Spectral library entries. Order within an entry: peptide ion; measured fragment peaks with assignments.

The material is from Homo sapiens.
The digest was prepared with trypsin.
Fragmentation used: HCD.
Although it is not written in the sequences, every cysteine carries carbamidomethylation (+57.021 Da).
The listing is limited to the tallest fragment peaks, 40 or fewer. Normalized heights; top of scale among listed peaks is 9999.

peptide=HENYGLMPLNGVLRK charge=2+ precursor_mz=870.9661
110.072 <9263> (imm(H))
120.081 <987>
129.103 <1354> (y1-H2O)
136.076 <1087> (imm(Y))
147.113 <1387> (y1)
173.129 <895>
221.104 <1304>
239.114 <3143> (a2)
249.099 <3540> (b2-H2O)
266.125 <928>
267.109 <9999> (b2)
363.141 <4287> (b3-H2O)
381.153 <2180> (b3)
544.217 <2354> (b4)
572.391 <904> (y5)
601.240 <1532> (b5)
686.327 <1360> (a6)
714.324 <2884> (b6)
742.358 <1204>
768.474 <1060>
797.913 <1895> (b14++)
802.434 <1084> (y14++)
806.919 <3102>
831.886 <992>
845.360 <3587> (b7)
853.456 <1407>
856.460 <927>
861.960 <2384> (parent-H2O++)
862.452 <3352> (parent-NH3++)
896.570 <9116> (y8)
1027.608 <4641> (y9)
1055.562 <897>
1140.683 <1664> (y10)
1197.716 <4270> (y11)
1257.604 <1040>
1346.725 <1084>
1360.778 <1776> (y12)
1457.781 <908> (y13-NH3)
1474.825 <4920> (y13)
1603.856 <1264> (y14)
Probability correct: 99%

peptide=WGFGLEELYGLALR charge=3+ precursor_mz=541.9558
102.055 <1605> (imm(E))
119.049 <976>
120.081 <1946> (imm(F))
129.102 <455>
130.065 <812>
136.075 <9999> (imm(Y))
143.118 <1553> (int GL-CO)
157.133 <762> (int LA-CO)
158.092 <973> (y1-NH3)
159.091 <1667> (imm(W))
171.113 <695> (int GL)
175.119 <3637> (y1)
185.128 <547> (int LA)
221.091 <564> (int YG)
241.081 <602> (int EE-H2O)
242.149 <1220> (int GLA)
244.107 <526> (b2)
259.091 <516> (int EE)
262.120 <613> (int GFG)
271.176 <1028> (y2-NH3)
285.155 <561>
288.201 <816> (y2)
300.155 <566> (int GLE)
334.173 <704> (int LYG)
342.213 <758> (y3-NH3)
359.239 <2431> (y3)
472.324 <1413> (y4)
496.248 <1015>
512.319 <504> (y5-NH3)
516.257 <757>
529.344 <9291> (y5)
533.284 <466> (a5)
561.283 <725> (b5)
645.300 <597>
692.407 <5893> (y6)
696.362 <595>
801.351 <494> (b7-H2O)
805.491 <969> (y7)
811.387 <503>
819.362 <543> (b7)
Probability correct: 99%